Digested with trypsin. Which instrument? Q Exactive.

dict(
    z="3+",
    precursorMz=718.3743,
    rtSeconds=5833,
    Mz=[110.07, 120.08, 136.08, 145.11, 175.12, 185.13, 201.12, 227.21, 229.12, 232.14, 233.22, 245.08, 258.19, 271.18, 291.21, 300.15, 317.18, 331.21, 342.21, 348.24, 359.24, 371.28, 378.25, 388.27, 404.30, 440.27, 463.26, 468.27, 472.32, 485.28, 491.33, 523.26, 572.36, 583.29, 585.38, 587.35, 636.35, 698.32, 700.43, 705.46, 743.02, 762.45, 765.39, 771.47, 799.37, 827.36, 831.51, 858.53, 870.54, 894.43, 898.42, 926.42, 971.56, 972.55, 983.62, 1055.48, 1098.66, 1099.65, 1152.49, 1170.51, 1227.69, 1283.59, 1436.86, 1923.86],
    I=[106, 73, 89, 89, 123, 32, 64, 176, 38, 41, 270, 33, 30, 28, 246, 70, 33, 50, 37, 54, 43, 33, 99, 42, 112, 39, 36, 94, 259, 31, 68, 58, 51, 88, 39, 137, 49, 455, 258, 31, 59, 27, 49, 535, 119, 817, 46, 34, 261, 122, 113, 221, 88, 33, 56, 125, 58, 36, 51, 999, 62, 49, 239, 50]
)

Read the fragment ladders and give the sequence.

The precursor, m/z 718.3743 with charge state 3+, has neutral mass 2152.101 Da.

The y series is read from the C-terminus and starts from water plus a proton (19.018):
y1 175.12: +156.10 = R
y3 359.24: +184.12 = maybe A + L/I; order not shown
y4 472.32: +113.08 = L/I
y5 587.35: +115.03 = D
y6 700.43: +113.08 = L/I
y7 771.47: +71.04 = A
y8 870.54: +99.07 = V
y9 983.62: +113.08 = L/I
y10 1098.66: +115.04 = D
y11 1227.69: +129.03 = E
Remaining mass between the last y ion and MH+: 925.42 = a gap of unknown composition

We read the b series from the N-terminus, starting from a proton (1.007):
b1 232.14: +231.13 = S with the terminal +144.10
b2 331.21: +99.07 = V
b3 468.27: +137.06 = H
b4 583.29: +115.02 = D
b5 698.32: +115.03 = D
b6 827.36: +129.04 = E
b8 1055.48: +228.12 = maybe D + L/I, or E + V; order not shown
b9 1170.51: +115.03 = D
b10 1283.59: +113.08 = L/I

b 827.36 plus y 1227.69 differs from the neutral mass plus two protons by 99.07 = V

These steps get as far as [iTRAQ4plex]-SVHDDEVEDLVALDL[184.12 Da]R, leaving the gaps open. Each L may be isoleucine.

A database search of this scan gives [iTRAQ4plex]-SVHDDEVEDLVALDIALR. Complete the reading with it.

184.12 Da is AL, whose residues add up to 184.121.
Calculated mass 2152.113 Da; observed 2152.101 Da.

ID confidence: 0.90
Annotation: imm H 110.07, cleaved tag 145.11, y1 175.12, int AL 185.13, int EV-CO 201.12, int EV 229.12, b1 232.14, int DE 245.08, y2-NH3 271.18, int ALD 300.15, b2 331.21, y3-NH3 342.21, y3 359.24, a3 440.27, b3 468.27, y4 472.32, b4 583.29, y5 587.35, b5 698.32, y6 700.43, y7 771.47, a6 799.37, b6 827.36, y8 870.54, y9 983.62, b8 1055.48, y10 1098.66, b9-H2O 1152.49, b9 1170.51, y11 1227.69, b10 1283.59
Likely also present: [iTRAQ4plex]-SYGALEEMVGHAENILK[iTRAQ4plex] (3+), giving y1 291.21, y2 404.30, b4 523.26, b5 636.35, b6 765.39, y6 831.51, b7 894.43